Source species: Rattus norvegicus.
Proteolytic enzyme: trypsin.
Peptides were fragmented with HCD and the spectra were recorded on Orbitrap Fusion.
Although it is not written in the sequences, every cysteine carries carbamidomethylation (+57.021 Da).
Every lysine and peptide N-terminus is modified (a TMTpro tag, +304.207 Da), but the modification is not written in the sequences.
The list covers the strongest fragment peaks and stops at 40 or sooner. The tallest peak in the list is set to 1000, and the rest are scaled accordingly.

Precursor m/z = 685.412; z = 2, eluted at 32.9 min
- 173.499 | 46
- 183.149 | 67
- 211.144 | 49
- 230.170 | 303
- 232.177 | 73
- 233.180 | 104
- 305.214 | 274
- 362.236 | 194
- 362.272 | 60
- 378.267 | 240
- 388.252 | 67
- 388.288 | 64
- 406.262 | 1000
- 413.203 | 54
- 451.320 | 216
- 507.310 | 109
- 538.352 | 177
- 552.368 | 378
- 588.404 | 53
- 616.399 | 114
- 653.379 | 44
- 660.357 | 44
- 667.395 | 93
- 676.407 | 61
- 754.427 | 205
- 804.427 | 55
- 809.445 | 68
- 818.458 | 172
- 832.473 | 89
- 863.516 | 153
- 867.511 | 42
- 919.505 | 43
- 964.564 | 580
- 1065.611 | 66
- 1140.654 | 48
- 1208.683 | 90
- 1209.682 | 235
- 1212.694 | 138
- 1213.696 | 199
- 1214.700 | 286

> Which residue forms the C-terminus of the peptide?
Residue: lysine (K).

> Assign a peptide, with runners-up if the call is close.
TTPLDSK
ID confidence: 95%
Competing matches: none in contention

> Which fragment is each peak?
| m/z | ion |
|---|---|
| 451.320 | y1 +K |
| 538.352 | y2 +S |
| 653.379 | y3 +D |
| 863.516 | y5 +PL |
| 964.564 | y6 +T |
| 406.262 | b1 +T |
| 507.310 | b2 +T |
| 832.473 | b5 +PLD |
| 919.505 | b6 +S |
| 378.267 | a1 |
| 676.407 | precursor-H2O^2 |
| 183.149 | int. PL-CO |
| 211.144 | int. PL |
| 413.203 | int. PLDS |
| 305.214 | whole tag |

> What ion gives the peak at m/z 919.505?
At m/z 919.505: b6, corresponding to the first 6 residues (TTPLDS), charge 1+.